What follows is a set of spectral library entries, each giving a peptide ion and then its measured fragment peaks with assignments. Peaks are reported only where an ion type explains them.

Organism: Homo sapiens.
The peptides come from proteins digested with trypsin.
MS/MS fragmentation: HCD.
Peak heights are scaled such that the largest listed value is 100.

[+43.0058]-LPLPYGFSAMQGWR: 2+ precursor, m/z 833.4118
120.080 [10] = imm F
129.102 [7] = a1+
136.075 [7] = imm Y
157.097 [4] = b1+
175.119 [7] = y1+
183.149 [24] = int(PL-CO)
211.143 [19] = int(PL)
233.128 [24] = int(PY-CO)
254.149 [27] = b2+
261.122 [12] = int(PY)
318.144 [10] = int(PYG)
367.233 [3] = b3+
418.219 [5] = y3+
465.209 [4] = int(PYGF)
546.275 [5] = y4+
650.297 [58] = y11++
677.314 [8] = y5+
706.838 [5] = y12++
748.355 [11] = y6+
755.360 [3] = y13++
835.384 [28] = y7+
982.453 [13] = y8+
1039.474 [51] = y9+
1202.537 [24] = y10+
1282.566 [4] = y11-NH3+
1299.589 [100] = y11+
1412.676 [7] = y12+
1509.726 [3] = y13+
Confidence in the match: confident, 99%